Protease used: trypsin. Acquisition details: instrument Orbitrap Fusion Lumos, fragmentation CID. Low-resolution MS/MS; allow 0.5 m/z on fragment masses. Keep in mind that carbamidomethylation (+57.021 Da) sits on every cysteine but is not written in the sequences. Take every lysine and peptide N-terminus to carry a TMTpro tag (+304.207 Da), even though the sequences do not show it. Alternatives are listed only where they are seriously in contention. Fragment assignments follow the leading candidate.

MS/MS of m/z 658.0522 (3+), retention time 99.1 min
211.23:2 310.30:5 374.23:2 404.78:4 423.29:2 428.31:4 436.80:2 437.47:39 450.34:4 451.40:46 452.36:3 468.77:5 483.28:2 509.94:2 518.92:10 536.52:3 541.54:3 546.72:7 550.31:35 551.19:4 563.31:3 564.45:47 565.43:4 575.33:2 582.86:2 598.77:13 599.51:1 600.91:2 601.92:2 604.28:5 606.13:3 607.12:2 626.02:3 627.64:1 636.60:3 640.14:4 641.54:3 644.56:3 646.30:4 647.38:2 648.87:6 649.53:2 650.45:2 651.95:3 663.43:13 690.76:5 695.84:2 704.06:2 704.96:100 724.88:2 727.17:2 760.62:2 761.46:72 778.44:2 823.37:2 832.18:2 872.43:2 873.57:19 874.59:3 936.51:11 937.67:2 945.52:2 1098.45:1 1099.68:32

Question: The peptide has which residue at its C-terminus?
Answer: Lysine, written K.

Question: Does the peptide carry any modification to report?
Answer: The answer is no.

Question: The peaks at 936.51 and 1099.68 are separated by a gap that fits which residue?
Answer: Delta = 163.17; match: tyrosine (Y) (residue mass 163.06).

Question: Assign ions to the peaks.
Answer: 451.40: y1 +K; 564.45: y2 +I; 663.43: y3 +V; 873.57: y5 +PI; 437.47: y5++; 518.92: y6++ +Y; 936.51: b6; 468.77: b6++; 1099.68: b7 +Y; 550.31: b7++; 598.77: b8++ +P; 704.96: b10++ +IV; 761.46: b11++ +I; 452.36: y1 13C; 565.43: y2 13C; 874.59: y5 13C; 937.67: b6 13C

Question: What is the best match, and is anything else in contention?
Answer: SIDGMQYPIVIK (secure, 99%)

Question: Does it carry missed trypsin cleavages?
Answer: No missed sites.

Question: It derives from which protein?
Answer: L-2-hydroxyglutarate dehydrogenase, mitochondrial (L2HGDH, Q9H9P8), residues 232 to 243.

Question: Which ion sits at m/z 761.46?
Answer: It is b11++ at m/z 761.46: the first 11 residues (SIDGMQYPIVI), charge 2+.

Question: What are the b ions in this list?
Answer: b6, b7, b8, b10 and b11.